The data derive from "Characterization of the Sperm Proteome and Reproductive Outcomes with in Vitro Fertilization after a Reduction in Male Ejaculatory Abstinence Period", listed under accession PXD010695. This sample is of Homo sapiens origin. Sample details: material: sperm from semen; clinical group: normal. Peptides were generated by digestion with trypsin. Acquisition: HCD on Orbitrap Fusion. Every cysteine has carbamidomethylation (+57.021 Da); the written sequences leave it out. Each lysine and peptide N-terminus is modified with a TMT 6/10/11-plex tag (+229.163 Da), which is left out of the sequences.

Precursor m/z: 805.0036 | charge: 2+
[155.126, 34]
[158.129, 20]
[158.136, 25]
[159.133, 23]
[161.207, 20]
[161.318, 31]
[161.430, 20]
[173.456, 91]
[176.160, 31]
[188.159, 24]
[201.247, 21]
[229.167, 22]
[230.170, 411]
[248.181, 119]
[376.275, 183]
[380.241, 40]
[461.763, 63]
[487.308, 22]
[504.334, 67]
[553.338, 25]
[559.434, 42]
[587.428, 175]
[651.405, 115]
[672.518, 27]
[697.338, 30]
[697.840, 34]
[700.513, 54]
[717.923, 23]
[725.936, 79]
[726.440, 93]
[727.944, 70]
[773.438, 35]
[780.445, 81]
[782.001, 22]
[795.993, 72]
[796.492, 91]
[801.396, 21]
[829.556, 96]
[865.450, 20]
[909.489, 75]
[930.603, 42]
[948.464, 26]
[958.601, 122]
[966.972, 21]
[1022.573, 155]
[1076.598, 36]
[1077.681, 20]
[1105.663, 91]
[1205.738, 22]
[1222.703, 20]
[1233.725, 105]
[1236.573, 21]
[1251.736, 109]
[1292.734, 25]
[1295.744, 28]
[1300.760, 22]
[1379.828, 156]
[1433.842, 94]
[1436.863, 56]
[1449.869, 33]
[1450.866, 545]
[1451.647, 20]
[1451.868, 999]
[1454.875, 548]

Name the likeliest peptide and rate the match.
1. KLEEFQK - 99%

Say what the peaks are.
y1 = 376.28, y2 = 504.33, y3 = 651.41, y4 = 780.45, y5 = 909.49, y6 = 1022.57, b1 = 587.43, b2 = 700.51, b3 = 829.56, b4 = 958.60, b5 = 1105.66, b5²⁺ = 553.34, b6 = 1233.73, y2-NH3 = 487.31, a1 = 559.43, a2 = 672.52, a4 = 930.60, p-H2O²⁺ = 795.99, p-NH3²⁺ = 796.49, whole tag = 230.17

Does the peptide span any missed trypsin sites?
Missed cleavages: 1; C-terminal to K1.

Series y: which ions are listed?
y1, y2, y3, y4, y5 and y6.

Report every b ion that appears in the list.
b1, b2, b3, b4, b5 and b6.